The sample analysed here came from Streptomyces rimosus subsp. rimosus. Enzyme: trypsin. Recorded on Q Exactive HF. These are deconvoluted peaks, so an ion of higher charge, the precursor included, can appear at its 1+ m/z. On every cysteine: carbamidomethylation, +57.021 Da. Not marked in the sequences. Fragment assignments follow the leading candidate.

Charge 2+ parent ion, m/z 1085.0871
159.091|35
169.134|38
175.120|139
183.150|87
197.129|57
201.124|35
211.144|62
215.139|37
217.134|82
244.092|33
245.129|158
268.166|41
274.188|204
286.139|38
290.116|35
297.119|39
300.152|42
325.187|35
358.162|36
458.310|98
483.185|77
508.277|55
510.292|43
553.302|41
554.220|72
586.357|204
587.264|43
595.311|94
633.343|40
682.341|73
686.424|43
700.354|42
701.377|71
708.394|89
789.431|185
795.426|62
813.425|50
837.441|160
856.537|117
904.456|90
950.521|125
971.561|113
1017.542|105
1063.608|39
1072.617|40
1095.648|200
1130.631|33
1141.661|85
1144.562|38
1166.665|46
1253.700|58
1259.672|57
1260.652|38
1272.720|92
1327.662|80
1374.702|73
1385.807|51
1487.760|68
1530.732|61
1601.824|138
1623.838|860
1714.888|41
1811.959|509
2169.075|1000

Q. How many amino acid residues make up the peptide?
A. Residues: 20.

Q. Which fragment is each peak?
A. 175.12 is y1, 274.19 is y2, 633.34 is y5, 789.43 is y7, 904.46 is y8, 1017.54 is y9, 1130.63 is y10, 1259.67 is y11, 1374.70 is y12, 1601.82 is y15, 1811.96 is y17, 245.13 is b2, 217.13 is a2, 268.17 is int. PLG, 286.14 is int. GLD, 325.19 is int. PLGG, 358.16 is int. LDE, 553.30 is int. PLGGLD

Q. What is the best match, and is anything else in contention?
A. FPIPLGGLDELIDGVLMDVR
Probability: 0.99

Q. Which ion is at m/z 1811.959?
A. m/z: 1811.959 | Ion: y17 | Description: the last 17 residues (PLGGLDELIDGVLMDVR), charge 1+

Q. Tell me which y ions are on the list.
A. y1, y2, y5, y7, y8, y9, y10, y11, y12, y15 and y17.

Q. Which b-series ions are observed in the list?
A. b2.

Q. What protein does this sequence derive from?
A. 15-cis-phytoene synthase (crtB2, A0ABY3YVI2), residues 105 to 124.